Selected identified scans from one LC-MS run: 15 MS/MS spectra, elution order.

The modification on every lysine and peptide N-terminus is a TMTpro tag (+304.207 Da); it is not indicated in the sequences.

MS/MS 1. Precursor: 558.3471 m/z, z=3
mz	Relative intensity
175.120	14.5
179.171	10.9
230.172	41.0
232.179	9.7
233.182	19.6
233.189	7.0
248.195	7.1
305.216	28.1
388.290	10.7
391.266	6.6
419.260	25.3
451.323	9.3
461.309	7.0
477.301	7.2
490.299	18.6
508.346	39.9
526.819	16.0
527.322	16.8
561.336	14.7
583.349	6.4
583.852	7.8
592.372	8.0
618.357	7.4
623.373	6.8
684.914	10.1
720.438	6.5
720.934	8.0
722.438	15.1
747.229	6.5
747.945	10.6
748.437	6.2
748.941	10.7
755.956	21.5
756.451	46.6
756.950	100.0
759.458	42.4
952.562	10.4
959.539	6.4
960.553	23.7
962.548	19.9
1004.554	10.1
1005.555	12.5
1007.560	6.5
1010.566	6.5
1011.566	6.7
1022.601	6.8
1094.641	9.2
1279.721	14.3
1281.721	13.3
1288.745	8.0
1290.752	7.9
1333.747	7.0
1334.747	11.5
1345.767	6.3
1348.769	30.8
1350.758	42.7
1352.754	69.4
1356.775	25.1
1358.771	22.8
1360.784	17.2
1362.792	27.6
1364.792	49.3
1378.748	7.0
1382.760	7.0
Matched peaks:
451.32,y1
508.35,y2
623.37,y3
592.37,y6++
419.26,b1
490.30,b2
561.34,b3
618.36,b4
583.35,b6++
391.27,a1
305.22,intact tag
583.85,b6++ isotope
Ranked matches: {"NAAGKDGK": "90%"}

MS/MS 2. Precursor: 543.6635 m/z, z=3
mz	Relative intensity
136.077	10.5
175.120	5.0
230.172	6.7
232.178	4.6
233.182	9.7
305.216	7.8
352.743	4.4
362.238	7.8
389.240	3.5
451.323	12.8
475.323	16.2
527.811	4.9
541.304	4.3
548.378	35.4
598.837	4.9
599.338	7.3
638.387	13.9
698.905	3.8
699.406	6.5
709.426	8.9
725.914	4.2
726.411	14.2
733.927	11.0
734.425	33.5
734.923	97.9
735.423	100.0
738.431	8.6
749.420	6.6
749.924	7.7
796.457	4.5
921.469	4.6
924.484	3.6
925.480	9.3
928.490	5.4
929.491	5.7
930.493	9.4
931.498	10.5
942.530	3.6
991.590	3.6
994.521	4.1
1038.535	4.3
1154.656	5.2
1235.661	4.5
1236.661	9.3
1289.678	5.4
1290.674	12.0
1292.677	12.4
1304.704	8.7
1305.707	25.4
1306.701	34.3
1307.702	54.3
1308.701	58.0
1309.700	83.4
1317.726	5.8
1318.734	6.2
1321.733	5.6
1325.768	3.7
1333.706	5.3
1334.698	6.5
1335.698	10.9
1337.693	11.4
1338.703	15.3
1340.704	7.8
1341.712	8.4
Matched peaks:
451.32,y1
548.38,y2
352.74,y3++
991.59,y6
1154.66,y7
362.24,b1
475.32,b2
638.39,b3
709.43,b4
796.46,b5
541.30,b7++
136.08,imm(Y)
305.22,intact tag
Ranked matches: {"GIYASERPK": "90%"}

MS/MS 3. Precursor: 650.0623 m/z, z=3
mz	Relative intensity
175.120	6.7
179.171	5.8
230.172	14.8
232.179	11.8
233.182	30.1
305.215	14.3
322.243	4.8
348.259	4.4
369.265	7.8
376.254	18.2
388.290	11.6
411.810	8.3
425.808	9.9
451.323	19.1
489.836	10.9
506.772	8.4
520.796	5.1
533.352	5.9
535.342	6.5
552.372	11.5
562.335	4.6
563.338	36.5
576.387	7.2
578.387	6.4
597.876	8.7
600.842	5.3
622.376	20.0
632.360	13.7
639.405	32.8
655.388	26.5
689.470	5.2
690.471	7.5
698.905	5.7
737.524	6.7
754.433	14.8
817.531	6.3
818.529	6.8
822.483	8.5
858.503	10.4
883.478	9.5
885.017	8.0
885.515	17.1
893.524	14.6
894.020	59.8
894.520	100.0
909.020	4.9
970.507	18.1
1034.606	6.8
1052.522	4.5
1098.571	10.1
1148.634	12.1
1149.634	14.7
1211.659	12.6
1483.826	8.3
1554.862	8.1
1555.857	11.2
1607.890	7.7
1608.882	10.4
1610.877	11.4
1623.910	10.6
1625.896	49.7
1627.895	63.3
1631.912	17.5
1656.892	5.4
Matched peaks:
451.32,y1
552.37,y2
639.41,y3
754.43,y4
883.48,y5
970.51,y6
1098.57,y7
1211.66,y8
737.52,b1
369.27,b1++
425.81,b2++
489.84,b3++
533.35,b4++
597.88,b5++
655.39,b6++
698.91,b7++
535.34,y2-NH3
622.38,y3-NH3
305.22,intact tag
Ranked matches: {"KLQSEDSTK": "99%"}

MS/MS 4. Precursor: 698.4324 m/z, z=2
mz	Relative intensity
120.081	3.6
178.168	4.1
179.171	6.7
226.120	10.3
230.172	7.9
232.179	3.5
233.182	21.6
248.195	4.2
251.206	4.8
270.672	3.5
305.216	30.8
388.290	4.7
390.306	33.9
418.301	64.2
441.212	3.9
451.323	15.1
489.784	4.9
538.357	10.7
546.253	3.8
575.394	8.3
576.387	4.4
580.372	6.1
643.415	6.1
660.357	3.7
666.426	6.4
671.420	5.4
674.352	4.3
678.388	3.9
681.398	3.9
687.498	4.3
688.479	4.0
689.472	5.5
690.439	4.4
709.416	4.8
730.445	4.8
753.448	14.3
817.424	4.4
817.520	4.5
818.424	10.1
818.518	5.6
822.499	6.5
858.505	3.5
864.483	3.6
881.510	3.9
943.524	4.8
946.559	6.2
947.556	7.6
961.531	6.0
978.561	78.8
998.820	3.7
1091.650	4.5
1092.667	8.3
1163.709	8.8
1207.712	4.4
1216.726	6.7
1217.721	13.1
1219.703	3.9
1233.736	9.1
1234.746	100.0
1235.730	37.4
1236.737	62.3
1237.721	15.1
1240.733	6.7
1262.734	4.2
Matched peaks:
451.32,y1
538.36,y2
753.45,y4
881.51,y5
978.56,y6
489.78,y6++
418.30,b1
643.42,b3
730.45,b4
858.51,b5
864.48,y5-NH3
961.53,y6-NH3
390.31,a1
441.21,int. PQSQ
305.22,intact tag
Ranked matches: {"LPQSQSK": "98%"}

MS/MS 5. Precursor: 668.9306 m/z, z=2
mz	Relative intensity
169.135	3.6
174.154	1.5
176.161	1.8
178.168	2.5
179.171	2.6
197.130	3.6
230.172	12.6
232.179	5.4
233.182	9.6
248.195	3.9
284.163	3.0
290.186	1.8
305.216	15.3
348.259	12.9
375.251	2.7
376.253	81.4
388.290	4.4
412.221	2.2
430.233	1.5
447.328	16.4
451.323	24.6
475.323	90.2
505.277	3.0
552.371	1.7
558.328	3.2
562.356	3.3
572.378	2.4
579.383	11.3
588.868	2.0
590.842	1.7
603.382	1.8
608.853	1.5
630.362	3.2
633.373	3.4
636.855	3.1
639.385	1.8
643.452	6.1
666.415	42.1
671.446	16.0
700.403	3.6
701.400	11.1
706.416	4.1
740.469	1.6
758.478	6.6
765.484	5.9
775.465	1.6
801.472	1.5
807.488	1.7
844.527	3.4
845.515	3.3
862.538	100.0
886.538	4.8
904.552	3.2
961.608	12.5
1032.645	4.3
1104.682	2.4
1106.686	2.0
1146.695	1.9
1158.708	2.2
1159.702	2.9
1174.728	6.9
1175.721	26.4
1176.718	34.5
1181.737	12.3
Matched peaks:
451.32,y1
579.38,y2
666.42,y3
765.48,y4
862.54,y5
961.61,y6
376.25,b1
475.32,b2
572.38,b3
671.45,b4
758.48,b5
886.54,b6
562.36,y2-NH3
844.53,y5-H2O
845.52,y5-NH3
740.47,b5-H2O
348.26,a1
447.33,a2
643.45,a4
169.14,int. VP-CO
197.13,int. VP
284.16,int. PVS
412.22,int. PVSQ
305.22,intact tag
Ranked matches: {"AVPVSQK": "99%"}

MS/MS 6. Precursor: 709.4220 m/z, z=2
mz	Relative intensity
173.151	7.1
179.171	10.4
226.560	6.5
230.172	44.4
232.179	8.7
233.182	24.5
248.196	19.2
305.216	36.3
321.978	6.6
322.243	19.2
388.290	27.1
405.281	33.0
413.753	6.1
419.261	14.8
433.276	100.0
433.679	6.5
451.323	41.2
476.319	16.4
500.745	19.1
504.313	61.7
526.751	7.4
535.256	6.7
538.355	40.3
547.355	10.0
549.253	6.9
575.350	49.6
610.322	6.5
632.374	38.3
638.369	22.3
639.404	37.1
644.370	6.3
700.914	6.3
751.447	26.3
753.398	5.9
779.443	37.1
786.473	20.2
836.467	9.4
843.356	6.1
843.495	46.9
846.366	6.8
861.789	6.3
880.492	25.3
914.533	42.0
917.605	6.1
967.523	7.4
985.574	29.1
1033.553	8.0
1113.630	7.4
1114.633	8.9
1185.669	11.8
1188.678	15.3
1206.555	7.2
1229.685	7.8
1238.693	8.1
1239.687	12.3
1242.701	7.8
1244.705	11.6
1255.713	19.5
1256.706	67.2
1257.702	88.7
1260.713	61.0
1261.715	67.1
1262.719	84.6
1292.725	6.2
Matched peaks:
451.32,y1
538.36,y2
639.40,y3
786.47,y4
843.50,y5
914.53,y6
985.57,y7
433.28,b1
504.31,b2
575.35,b3
632.37,b4
779.44,b5
880.49,b6
967.52,b7
405.28,a1
476.32,a2
547.36,a3
751.45,a5
700.91,parent-NH3++
305.22,intact tag
Ranked matches: {"QAAGFTSK": "99%"}

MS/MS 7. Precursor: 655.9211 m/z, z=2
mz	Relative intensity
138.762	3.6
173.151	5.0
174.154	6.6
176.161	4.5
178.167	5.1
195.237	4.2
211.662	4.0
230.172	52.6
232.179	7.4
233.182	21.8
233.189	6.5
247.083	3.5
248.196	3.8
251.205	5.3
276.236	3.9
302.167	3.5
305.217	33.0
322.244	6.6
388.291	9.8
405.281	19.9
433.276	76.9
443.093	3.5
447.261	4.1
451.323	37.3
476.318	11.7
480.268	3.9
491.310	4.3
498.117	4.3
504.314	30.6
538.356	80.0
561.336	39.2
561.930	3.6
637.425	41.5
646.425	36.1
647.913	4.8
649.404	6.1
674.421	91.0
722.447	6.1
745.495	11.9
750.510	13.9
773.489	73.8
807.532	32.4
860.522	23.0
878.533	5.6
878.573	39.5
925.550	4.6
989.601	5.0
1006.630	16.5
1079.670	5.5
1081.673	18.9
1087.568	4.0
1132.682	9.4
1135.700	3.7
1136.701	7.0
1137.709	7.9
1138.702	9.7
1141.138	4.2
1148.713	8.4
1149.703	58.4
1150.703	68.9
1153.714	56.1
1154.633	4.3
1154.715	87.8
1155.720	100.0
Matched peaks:
451.32,y1
538.36,y2
637.43,y3
750.51,y4
807.53,y5
878.57,y6
433.28,b1
504.31,b2
561.34,b3
674.42,b4
773.49,b5
860.52,b6
405.28,a1
476.32,a2
646.43,a4
745.50,a5
305.22,intact tag
Ranked matches: {"QAGLVSK": "99%"}

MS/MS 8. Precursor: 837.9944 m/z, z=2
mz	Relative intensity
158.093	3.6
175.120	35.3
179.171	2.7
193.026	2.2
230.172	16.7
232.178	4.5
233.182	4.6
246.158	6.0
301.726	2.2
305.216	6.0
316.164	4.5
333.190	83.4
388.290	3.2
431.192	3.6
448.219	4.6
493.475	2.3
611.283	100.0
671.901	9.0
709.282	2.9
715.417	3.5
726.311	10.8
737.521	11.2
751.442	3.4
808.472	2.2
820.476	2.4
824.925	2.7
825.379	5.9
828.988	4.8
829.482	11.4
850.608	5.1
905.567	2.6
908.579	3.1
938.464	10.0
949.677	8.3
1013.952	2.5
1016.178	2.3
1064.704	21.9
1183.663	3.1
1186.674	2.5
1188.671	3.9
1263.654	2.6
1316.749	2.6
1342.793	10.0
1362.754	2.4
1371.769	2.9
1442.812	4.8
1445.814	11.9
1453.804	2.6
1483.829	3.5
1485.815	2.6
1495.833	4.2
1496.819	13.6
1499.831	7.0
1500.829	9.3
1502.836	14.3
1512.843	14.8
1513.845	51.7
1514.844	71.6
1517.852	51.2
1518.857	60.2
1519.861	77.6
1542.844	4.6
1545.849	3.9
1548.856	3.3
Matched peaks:
175.12,y1
246.16,y2
333.19,y3
448.22,y4
611.28,y5
726.31,y6
825.38,y7
938.46,y8
737.52,b1
850.61,b2
949.68,b3
1064.70,b4
1342.79,b6
671.90,b6++
715.42,b7++
158.09,y1-NH3
316.16,y3-NH3
431.19,y4-NH3
709.28,y6-NH3
1483.83,b8-NH3
828.99,parent-H2O++
829.48,parent-NH3++
305.22,intact tag
Ranked matches: {"KLVDYDSAR": "99%"}

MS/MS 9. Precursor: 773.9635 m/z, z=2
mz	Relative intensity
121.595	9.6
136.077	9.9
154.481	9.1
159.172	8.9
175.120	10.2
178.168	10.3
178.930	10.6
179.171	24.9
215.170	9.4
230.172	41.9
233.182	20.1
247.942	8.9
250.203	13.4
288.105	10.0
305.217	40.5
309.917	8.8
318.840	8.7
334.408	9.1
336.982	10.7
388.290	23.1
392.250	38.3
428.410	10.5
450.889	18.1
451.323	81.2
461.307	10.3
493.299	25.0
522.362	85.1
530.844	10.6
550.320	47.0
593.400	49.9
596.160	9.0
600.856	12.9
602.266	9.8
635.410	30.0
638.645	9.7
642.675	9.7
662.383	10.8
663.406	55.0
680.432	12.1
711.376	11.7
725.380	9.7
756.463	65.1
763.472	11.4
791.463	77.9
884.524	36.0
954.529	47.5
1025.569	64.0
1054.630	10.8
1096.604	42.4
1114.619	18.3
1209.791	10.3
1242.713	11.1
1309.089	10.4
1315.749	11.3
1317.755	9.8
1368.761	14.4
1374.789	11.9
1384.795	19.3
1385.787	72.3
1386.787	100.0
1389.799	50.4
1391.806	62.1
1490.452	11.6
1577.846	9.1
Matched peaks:
451.32,y1
522.36,y2
593.40,y3
756.46,y4
884.52,y5
1054.63,y7
392.25,b1
493.30,b2
550.32,b3
663.41,b4
791.46,b5
954.53,b6
1025.57,b7
1096.60,b8
635.41,a4
763.47,a5
136.08,imm(Y)
305.22,intact tag
Ranked matches: {"STGLQYAAK": "99%"}

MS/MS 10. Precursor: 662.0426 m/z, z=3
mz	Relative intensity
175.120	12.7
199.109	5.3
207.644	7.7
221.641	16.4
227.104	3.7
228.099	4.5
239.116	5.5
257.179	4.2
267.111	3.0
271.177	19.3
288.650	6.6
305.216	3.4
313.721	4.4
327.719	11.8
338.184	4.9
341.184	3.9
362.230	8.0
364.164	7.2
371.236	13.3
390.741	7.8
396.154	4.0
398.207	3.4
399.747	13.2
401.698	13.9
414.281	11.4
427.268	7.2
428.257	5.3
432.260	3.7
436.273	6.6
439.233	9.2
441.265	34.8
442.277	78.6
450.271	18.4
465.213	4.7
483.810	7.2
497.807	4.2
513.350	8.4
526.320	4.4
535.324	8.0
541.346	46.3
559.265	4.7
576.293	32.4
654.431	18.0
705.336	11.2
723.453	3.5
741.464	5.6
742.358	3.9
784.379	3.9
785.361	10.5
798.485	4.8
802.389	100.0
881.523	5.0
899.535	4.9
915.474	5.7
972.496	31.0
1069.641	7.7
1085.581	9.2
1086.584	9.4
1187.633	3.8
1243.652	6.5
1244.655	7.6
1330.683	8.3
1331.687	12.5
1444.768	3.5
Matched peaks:
175.12,y1
338.18,y2
439.23,y3
576.29,y4
288.65,y4++
705.34,y5
802.39,y6
401.70,y6++
915.47,y7
972.50,y8
1085.58,y9
1243.65,y11
1330.68,y12
442.28,b1
221.64,b1++
541.35,b2
271.18,b2++
654.43,b3
327.72,b3++
741.46,b4
371.24,b4++
798.49,b5
399.75,b5++
899.54,b6
450.27,b6++
1069.64,b8
535.32,b8++
559.27,y4-NH3
784.38,y6-H2O
785.36,y6-NH3
723.45,b4-H2O
362.23,b4-H2O++
390.74,b5-H2O++
881.52,b6-H2O
441.27,b6-H2O++
497.81,b7-H2O++
526.32,b8-H2O++
414.28,a1
513.35,a2
199.11,int. PE-CO
227.10,int. PE
239.12,int. HT
267.11,int. EH
364.16,int. PEH
465.21,int. PEHT
305.22,intact tag
1086.58,y9 isotope
1244.66,y11 isotope
1331.69,y12 isotope
Ranked matches: {"HVLSGTLGIPEHTYR": "99%"}

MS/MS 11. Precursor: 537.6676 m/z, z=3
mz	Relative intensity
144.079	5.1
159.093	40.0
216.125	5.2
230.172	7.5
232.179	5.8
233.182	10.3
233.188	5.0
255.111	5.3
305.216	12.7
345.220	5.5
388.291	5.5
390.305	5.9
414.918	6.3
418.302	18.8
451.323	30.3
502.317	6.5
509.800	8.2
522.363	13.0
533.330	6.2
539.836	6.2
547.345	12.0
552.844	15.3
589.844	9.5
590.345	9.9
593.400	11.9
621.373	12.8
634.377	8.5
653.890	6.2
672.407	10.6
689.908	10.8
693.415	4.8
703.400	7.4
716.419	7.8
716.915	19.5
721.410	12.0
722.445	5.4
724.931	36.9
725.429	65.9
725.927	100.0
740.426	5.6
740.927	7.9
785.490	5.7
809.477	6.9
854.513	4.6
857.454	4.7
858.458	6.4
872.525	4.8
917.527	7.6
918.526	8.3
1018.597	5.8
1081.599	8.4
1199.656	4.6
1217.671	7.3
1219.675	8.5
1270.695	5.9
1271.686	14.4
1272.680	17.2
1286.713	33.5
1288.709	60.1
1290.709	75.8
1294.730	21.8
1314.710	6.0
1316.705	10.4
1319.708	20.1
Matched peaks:
451.32,y1
522.36,y2
593.40,y3
722.45,y4
809.48,y5
539.84,y7++
418.30,b1
533.33,b2
345.22,b3++
1018.60,b6
509.80,b6++
672.41,b3-NH3
785.49,b4-NH3
872.53,b5-NH3
390.31,a1
305.22,intact tag
Ranked matches: {"LDRLSEAAK": "99%"}

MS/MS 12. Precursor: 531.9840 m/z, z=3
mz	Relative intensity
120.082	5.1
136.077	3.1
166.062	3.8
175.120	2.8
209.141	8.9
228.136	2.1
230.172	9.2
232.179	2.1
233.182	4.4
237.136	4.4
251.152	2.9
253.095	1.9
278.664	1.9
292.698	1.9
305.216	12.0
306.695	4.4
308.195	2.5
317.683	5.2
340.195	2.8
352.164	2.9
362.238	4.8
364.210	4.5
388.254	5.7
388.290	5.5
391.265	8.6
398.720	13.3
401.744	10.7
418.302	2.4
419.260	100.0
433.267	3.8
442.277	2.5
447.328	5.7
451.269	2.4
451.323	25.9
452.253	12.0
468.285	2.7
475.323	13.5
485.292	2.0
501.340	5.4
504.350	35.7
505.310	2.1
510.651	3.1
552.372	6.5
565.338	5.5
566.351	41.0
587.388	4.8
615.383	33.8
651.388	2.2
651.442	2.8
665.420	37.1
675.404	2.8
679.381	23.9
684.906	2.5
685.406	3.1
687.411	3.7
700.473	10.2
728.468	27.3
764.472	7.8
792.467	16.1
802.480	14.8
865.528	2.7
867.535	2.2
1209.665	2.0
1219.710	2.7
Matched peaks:
451.32,y1
566.35,y2
665.42,y3
802.48,y4
401.74,y4++
452.25,b1
565.34,b2
679.38,b3
792.47,b4
501.34,b2-CH4SO
615.38,b3-CH4SO
728.47,b4-CH4SO
865.53,b5-CH4SO
651.39,a3
764.47,a4
510.65,parent-CH4SO+++
352.16,int. HVD
305.22,intact tag
Ranked matches: {"M[+15.9949]LNIHVDK": "99%"}

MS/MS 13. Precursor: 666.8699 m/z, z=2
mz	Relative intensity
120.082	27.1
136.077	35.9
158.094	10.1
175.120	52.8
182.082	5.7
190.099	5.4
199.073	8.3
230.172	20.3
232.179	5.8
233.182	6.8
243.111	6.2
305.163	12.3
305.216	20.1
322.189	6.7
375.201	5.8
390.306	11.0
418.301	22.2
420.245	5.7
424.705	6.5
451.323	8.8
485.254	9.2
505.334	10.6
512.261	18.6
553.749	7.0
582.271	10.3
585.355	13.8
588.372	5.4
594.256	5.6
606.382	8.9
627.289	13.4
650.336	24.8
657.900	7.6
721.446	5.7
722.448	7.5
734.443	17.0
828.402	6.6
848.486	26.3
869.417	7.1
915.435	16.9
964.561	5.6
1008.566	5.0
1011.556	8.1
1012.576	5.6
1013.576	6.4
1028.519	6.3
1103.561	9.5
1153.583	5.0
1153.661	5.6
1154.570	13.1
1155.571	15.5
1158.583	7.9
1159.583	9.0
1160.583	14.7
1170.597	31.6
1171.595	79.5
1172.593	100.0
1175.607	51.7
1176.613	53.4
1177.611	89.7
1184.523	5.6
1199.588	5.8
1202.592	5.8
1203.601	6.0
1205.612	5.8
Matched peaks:
175.12,y1
322.19,y2
485.25,y3
828.40,y6
915.44,y7
418.30,b1
505.33,b2
606.38,b3
734.44,b4
848.49,b5
1011.56,b6
158.09,y1-NH3
305.16,y2-NH3
582.27,y4-NH3
588.37,b3-H2O
390.31,a1
120.08,imm(F)
136.08,imm(Y)
305.22,intact tag
Ranked matches: {"LSTQNYFR": "99%"}

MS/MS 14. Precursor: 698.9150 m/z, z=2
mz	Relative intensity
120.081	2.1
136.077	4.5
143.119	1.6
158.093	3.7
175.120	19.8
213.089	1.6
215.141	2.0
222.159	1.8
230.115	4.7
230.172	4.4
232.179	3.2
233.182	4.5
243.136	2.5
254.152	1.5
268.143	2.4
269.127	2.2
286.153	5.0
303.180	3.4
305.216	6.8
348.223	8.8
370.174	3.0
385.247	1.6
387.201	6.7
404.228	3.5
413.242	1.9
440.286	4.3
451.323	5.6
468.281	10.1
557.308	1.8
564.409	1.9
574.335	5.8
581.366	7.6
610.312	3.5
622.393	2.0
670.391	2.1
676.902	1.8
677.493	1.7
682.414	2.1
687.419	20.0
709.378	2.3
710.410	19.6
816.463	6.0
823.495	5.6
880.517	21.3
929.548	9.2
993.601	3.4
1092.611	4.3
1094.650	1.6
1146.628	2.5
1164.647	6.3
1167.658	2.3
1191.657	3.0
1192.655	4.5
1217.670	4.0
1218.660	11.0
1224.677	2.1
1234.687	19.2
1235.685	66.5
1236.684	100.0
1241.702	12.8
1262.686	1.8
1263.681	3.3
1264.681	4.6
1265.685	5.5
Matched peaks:
175.12,y1
303.18,y2
404.23,y3
574.34,y5
687.42,y6
816.46,y7
929.55,y8
468.28,b1
581.37,b2
710.41,b3
823.50,b4
880.52,b5
993.60,b6
1094.65,b7
158.09,y1-NH3
286.15,y2-NH3
387.20,y3-NH3
557.31,y5-NH3
670.39,y6-NH3
440.29,a1
682.41,a3
385.25,int. LGIT
413.24,int. LELG
136.08,imm(Y)
305.22,intact tag
Ranked matches: {"YLELGITQR": "99%"}

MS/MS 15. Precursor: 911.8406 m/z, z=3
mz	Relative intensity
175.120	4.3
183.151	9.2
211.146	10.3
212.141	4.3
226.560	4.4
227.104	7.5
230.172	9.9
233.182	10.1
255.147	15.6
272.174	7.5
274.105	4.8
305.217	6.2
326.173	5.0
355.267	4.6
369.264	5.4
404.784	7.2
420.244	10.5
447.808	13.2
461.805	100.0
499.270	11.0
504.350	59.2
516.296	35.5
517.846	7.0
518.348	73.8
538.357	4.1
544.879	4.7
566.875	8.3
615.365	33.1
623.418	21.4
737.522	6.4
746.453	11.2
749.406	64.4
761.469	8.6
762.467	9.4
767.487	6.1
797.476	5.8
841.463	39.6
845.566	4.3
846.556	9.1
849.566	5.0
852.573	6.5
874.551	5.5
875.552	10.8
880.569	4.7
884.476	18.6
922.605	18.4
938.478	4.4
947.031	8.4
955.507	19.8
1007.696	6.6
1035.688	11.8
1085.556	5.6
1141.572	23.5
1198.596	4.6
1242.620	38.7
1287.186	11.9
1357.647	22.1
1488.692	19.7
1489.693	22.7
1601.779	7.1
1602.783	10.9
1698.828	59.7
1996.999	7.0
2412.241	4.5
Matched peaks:
175.12,y1
272.17,y2
516.30,y4
615.37,y5
841.46,y7
955.51,y8
1141.57,y10
1242.62,y11
1357.65,y12
1488.69,y13
1601.78,y14
1698.83,y15
1997.00,y18
737.52,b1
369.26,b1++
404.78,b2++
922.61,b3
461.81,b3++
1035.69,b4
518.35,b4++
566.88,b5++
623.42,b6++
746.45,b8++
947.03,b12++
255.15,y2-NH3
499.27,y4-NH3
938.48,y8-NH3
1007.70,a4
183.15,int. IP-CO
211.15,int. IP
227.10,int. PE
274.11,int. DTG
326.17,int. PEV
305.22,intact tag
1489.69,y13 isotope
1602.78,y14 isotope
Ranked matches: {"KANIPIMDTGENPEVPFPR": "99%"}

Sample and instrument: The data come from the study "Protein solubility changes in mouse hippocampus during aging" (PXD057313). Sample from Mus musculus. The study examines how protein solubility changes in the mouse hippocampus during aging, profiling soluble and insoluble protein fractions. Samples from different ages and fractions were labelled with 18-plex TMT, pooled, and fractionated by basic pH reverse phase chromatography, so each run holds all conditions. The sample: run type: fraction series; material: hippocampus; fraction: 6. Protein digestion was performed with trypsin. Fragmentation by HCD; spectra measured on Orbitrap Exploris 480.